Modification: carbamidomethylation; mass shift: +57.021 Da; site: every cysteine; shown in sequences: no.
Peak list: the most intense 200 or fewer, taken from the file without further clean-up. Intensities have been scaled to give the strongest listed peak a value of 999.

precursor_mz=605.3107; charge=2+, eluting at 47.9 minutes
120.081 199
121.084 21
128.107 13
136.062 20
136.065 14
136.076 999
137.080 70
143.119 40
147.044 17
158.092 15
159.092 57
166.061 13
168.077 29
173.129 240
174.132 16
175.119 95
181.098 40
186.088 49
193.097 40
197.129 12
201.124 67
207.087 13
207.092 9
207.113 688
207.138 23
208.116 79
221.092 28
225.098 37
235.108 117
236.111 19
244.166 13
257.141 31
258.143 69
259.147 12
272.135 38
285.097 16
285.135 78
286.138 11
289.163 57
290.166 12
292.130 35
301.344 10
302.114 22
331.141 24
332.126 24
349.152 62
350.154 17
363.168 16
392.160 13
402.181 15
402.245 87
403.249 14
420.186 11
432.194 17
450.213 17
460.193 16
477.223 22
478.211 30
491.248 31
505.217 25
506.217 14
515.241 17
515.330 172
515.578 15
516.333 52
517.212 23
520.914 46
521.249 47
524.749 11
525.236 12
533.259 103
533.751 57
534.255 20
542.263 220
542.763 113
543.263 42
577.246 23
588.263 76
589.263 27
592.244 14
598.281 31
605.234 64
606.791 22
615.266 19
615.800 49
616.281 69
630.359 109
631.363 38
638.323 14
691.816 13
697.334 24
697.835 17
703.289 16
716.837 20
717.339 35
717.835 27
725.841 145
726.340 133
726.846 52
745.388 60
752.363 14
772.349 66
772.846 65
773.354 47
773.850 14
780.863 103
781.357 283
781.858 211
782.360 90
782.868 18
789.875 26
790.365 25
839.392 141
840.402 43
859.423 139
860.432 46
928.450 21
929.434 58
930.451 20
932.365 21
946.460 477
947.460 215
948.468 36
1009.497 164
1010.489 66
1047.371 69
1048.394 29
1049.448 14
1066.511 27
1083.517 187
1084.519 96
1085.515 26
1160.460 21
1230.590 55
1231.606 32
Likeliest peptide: SIGISNFTQDK, 65%; or something else, 35%
Measured neutral mass: 1208.607 Da
Peaks accounted for: imm(F) (120.081) | imm(F) 13C (121.084) | a2+ (173.129) | a2+ 13C (174.132) | b2+ (201.124) | b3+ (258.143) | b3+ 13C (259.147) | y4+ (491.248) | y5+ (638.323) | y6+ (752.363) | y7+ (839.392) | y7+ 13C (840.402) | y9+ (1009.497)

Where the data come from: Species listed for the study: Lathyrus oleraceus and Aspergillus oryzae RIB40. The sample: material: aqueous extract of colonized pea; time: 7 days; medium: whole yellow pea (solid-state fermentation). Proteolysis: trypsin. The instrument was Orbitrap Exploris 480.